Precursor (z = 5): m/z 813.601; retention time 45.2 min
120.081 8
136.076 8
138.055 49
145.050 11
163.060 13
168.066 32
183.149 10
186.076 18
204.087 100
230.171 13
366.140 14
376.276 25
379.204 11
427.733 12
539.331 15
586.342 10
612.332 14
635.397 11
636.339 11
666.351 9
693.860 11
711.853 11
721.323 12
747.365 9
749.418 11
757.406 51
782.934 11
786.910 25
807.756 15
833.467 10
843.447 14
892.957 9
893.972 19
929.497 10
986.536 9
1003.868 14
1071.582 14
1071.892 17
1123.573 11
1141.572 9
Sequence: (+229.16)-DLQGNPIAN(+1054.37)ATISVDGIDHDVTSAK(+229.16) [90%]
Mods: a TMT 6/10/11-plex tag on the N-terminus, an N-glycan of composition HexNAc2Hex4 on N9 and a TMT 6/10/11-plex tag on K25; Chemical formula: C163[13C]8H281N35[15N]2O75; Theoretical neutral mass: 4062.9521 Da; Bonds covered: 11 of 24; From protein: Carboxypeptidase E (Cpe, P15087); Order taken from the database: D1-Q3, G4-N5, P6-N9, S13-V14, G16-D18, H19-V21, T22-A24
Peak labels: oxonium HexNAc fragment (138.055) | oxonium HexNAc-2H2O (168.066) | oxonium HexNAc-H2O (186.076) | oxonium HexNAc (204.087) | tag ion (230.171) | oxonium HexHexNAc (366.140) | y1 (376.276) | b3 (586.342) | y4 (635.397) | y10++ (636.339) | y11++ (693.860) | b5 (757.406) | y13++ (786.910) | y14++ (843.447) | y15++ (893.972) | y16++ (929.497) | y7 (986.536) | Y0+++ (1003.868) | Y1+++ (1071.582)

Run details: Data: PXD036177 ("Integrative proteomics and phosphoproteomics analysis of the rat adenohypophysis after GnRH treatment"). Species: Rattus norvegicus. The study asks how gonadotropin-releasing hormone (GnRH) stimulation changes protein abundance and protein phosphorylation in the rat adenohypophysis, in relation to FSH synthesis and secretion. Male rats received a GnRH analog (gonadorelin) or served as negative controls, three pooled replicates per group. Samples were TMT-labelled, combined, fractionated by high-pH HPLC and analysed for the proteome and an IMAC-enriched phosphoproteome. The protease here was trypsin. The instrument in this experiment was Q Exactive HF; ions were fragmented by HCD.